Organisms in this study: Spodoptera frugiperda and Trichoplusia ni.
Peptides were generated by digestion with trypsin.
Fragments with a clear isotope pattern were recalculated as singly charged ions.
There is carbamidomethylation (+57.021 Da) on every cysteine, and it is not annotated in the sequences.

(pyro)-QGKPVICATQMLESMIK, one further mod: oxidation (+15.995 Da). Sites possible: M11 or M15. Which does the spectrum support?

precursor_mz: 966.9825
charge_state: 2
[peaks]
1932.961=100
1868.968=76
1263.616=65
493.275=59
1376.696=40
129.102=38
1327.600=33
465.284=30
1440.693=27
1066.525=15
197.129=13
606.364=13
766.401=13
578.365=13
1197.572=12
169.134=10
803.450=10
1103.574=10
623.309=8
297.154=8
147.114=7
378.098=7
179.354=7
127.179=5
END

Looking at y5 at 623.309 and b11 at 1197.572, the match is with M15, not with M11. Site = M15; peptide = (pyro)-QGKPVICATQMLESM(ox)IK.

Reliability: 98%
Assigned peaks: 129.10 = y1-18, 147.11 = y1, 297.15 = b3, 465.28 = a5, 493.28 = b5, 578.37 = a6, 606.36 = b6, 623.31 = y5, 766.40 = b7, 1066.53 = b10, 1103.57 = y10-64, 1197.57 = b11, 1327.60 = y11, 1376.70 = y12-64, 1440.69 = y12, 1932.96 = precursor